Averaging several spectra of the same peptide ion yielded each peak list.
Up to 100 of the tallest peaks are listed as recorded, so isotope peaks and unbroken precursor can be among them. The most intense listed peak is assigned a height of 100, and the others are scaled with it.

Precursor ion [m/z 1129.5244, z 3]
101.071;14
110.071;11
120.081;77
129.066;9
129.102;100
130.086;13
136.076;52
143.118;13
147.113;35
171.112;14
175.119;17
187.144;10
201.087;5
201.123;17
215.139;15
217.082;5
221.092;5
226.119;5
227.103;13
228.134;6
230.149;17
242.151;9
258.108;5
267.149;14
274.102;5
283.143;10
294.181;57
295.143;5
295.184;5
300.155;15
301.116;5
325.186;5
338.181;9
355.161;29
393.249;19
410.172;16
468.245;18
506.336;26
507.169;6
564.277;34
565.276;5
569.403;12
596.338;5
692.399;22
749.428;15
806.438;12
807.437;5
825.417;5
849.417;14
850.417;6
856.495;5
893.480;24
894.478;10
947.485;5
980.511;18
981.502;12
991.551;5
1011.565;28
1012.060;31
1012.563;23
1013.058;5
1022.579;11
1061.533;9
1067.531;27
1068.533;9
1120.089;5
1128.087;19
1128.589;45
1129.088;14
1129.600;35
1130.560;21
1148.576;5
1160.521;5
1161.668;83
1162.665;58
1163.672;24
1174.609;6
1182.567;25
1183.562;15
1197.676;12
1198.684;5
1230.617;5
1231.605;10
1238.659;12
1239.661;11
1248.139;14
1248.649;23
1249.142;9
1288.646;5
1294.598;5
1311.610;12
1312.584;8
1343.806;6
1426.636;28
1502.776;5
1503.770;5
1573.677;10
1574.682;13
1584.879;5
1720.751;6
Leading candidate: LTKPEQLTGFN[Deamidated]SEGYFFDEDSSSNGELVFK, 99%
Intensity explained: 48%
Protein match: DNA-binding and peroxide stress resistance protein YaaA (yaaA, P0A8I3)
Position in protein: 224-253
Organism: Escherichia coli
Residues whose order the peaks leave open: L1-T2, K3-N11, S12-Y15, G25-E26
Annotated peaks:
m/z 101.07: Imm-Q
m/z 120.08: Imm-F
m/z 129.10: y1-H2O
m/z 130.09: y1-NH3
m/z 136.08: Imm-Y
m/z 147.11: y1
m/z 187.14: a2
m/z 215.14: b2
m/z 274.10: SEG internal
m/z 294.18: y2
m/z 295.18: y2 iso1
m/z 300.16: GEL internal
m/z 301.12: NGE internal
m/z 338.18: y6-NH3 2+
m/z 355.16: PEQ internal
m/z 393.25: y3
m/z 410.17: FFD internal
m/z 468.25: PEQL internal
m/z 506.34: y4
m/z 507.17: FDED internal
m/z 692.40: y6
m/z 806.44: y7
m/z 807.44: y7 iso1
m/z 893.48: y8
m/z 894.48: y8 iso1
m/z 980.51: y9
m/z 981.50: y9 iso1
m/z 1067.53: y10
m/z 1068.53: y10 iso1
m/z 1160.52: b20 2+
m/z 1182.57: y11
m/z 1183.56: y11 iso1
m/z 1230.62: b11
m/z 1294.60: y12-NH3
m/z 1311.61: y12
m/z 1426.64: y13
m/z 1573.68: y14
m/z 1574.68: y14 iso1
m/z 1720.75: y15

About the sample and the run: The origin of the sample is Escherichia coli. Peptide fragmentation: HCD.